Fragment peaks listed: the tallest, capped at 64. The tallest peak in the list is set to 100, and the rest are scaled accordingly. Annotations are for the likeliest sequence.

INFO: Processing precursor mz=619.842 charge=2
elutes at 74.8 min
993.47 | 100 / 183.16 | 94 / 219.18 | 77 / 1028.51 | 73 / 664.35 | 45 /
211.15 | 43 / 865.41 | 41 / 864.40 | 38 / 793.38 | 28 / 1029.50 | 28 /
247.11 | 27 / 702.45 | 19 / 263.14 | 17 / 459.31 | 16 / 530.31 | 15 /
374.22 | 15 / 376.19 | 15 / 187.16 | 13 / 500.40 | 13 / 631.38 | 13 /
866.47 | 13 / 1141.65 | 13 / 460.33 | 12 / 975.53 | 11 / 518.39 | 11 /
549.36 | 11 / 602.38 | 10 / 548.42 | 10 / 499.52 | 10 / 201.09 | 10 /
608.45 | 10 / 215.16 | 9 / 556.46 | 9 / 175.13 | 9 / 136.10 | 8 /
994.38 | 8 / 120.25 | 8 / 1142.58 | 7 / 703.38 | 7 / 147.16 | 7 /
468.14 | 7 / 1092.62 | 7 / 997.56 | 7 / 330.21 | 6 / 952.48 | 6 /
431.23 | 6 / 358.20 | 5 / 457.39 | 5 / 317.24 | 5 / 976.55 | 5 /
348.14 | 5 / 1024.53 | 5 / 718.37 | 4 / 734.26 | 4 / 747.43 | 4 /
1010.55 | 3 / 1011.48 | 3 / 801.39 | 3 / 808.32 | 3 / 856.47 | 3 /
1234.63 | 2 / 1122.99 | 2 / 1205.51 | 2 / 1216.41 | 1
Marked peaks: b9 at 993.47; a2 at 183.16; y9 at 1028.51; b2 at 211.15; y8 at 865.41; y9 iso1 at 1029.50; y7 at 702.45; b3 at 374.22; y6 at 631.38; y8 iso1 at 866.47; y10 at 1141.65; b9-18 at 975.53; y5 at 518.39; b5 at 608.45; immonium Y at 136.10; b9 iso1 at 994.38; y10 iso1 at 1142.58; y1 at 147.16; b10 at 1092.62; y4 at 431.23; y3 at 317.24; y9-18 at 1010.55; b7 at 808.32
Candidates, best first:
  PIYYALSNAVK [0.99]
Modified residues: none
Chemical formula: C59H91N13O16
Theoretical neutral mass: 1237.6707 Da
Bond coverage: 10 of 10
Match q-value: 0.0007
Source protein: Apolipoprotein Bb, tandem duplicate 1 isoform X1 (apobb.1, A0A8M2B7H0)
Precursor neutral mass: 1237.669 Da
Order taken from the database: none

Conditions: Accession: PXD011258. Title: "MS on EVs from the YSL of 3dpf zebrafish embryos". organism=Danio rerio. The proteins were cleaved with trypsin. Fragmentation by HCD; spectra measured on LTQ Orbitrap. Expect fragment mass errors of up to 0.5 m/z.